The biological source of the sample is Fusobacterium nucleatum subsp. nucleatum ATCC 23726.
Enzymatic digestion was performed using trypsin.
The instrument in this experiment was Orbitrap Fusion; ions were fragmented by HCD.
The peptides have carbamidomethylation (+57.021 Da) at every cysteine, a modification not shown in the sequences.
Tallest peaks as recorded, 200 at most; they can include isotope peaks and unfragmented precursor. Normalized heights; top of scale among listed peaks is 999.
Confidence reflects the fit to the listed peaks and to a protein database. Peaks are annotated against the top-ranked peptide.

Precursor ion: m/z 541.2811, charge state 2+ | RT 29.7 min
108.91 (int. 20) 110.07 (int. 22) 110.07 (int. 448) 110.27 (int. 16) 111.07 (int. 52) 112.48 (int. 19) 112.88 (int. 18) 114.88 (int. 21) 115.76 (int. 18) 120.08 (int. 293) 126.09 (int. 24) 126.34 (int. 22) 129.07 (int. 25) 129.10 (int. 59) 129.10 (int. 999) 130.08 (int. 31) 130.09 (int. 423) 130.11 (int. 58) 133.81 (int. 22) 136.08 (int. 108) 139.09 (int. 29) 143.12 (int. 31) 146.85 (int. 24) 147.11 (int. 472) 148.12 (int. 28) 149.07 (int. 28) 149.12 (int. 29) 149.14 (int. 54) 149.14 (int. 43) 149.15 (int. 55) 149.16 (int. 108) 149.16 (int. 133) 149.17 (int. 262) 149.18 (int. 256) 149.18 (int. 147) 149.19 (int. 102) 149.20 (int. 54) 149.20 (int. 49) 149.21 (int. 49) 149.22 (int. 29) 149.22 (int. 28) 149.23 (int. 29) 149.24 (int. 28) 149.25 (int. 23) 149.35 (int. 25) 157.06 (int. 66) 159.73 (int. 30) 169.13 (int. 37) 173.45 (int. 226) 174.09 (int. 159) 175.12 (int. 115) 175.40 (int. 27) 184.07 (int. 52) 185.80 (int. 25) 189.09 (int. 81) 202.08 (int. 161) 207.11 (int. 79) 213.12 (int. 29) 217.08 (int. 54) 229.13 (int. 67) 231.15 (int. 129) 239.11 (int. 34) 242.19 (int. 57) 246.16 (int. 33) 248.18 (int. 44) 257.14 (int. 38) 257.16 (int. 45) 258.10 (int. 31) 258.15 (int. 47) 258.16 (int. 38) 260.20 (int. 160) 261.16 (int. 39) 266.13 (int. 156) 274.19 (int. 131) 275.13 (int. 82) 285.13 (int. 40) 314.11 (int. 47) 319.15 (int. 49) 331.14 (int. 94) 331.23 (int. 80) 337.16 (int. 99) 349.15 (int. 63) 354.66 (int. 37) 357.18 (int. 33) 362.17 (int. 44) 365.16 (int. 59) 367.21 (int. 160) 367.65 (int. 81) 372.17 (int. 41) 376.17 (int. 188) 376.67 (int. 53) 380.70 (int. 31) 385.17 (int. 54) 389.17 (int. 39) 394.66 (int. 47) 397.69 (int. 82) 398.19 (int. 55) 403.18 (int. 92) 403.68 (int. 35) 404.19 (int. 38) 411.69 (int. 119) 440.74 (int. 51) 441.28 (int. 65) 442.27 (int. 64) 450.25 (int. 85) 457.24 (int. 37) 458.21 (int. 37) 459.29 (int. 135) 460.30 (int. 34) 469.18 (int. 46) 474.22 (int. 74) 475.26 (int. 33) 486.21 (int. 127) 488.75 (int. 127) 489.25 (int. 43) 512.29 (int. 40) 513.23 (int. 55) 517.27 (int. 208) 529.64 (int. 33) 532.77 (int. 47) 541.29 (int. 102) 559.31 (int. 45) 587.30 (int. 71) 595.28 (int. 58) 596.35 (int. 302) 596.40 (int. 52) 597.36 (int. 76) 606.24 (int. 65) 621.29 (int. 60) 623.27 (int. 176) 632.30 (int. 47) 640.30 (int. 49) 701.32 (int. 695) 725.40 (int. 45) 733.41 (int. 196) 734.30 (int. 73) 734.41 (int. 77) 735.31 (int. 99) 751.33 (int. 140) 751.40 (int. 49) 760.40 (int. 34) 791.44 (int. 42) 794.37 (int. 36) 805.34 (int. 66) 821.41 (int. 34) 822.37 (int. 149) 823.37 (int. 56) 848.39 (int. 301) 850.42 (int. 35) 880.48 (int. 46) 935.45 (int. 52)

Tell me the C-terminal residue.
Lysine (K).

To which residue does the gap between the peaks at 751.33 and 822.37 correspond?
The residue mass of alanine (A) is 71.04, which matches the gap of 71.04.

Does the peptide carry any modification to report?
None.

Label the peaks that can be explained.
| m/z | ion |
|---|---|
| 147.11 | y1 |
| 260.20 | y2 |
| 331.23 | y3 |
| 459.29 | y4 |
| 596.35 | y5 |
| 733.41 | y6 |
| 367.21 | y6^2 |
| 880.48 | y7 |
| 440.74 | y7^2 |
| 202.08 | b2 |
| 349.15 | b3 |
| 486.21 | b4 |
| 623.27 | b5 |
| 751.33 | b6 |
| 376.17 | b6^2 |
| 822.37 | b7 |
| 411.69 | b7^2 |
| 935.45 | b8 |
| 129.10 | y1-H2O |
| 130.09 | y1-NH3 |
| 242.19 | y2-H2O |
| 441.28 | y4-H2O |
| 442.27 | y4-NH3 |
| 475.26 | y8-H2O^2 |
| 184.07 | b2-H2O |
| 331.14 | b3-H2O |
| 469.18 | b4-NH3 |
| 606.24 | b5-NH3 |
| 734.30 | b6-NH3 |
| 367.65 | b6-NH3^2 |
| 805.34 | b7-NH3 |
| 403.18 | b7-NH3^2 |
| 174.09 | a2 |
| 458.21 | a4 |
| 595.28 | a5 |
| 794.37 | a7 |
| 532.77 | parent-NH3^2 |
| 257.14 | internal FH-CO |
| 266.13 | internal HQ |
| 275.13 | internal HH |
| 285.13 | internal FH |
| 337.16 | internal HQA |
| 372.17 | internal SFH |
| 450.25 | internal HQAL |
| 474.22 | internal HHQA |
| 110.07 | immonium H |
| 120.08 | immonium F |
| 111.07 | immonium H M+1 |
| 130.11 | y1-H2O M+1 |
| 148.12 | y1 M+1 |
| 376.67 | b6^2 M+1 |
| 403.68 | b7-NH3^2 M+1 |
| 460.30 | y4 M+1 |
| 597.36 | y5 M+1 |
| 734.41 | y6 M+1 |
| 823.37 | b7 M+1 |

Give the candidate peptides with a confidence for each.
1) NSFHHQALK (prob. 99%)

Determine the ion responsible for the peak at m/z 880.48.
At m/z 880.48 the ion is y7, which denotes the last 7 residues (FHHQALK), charge 1+.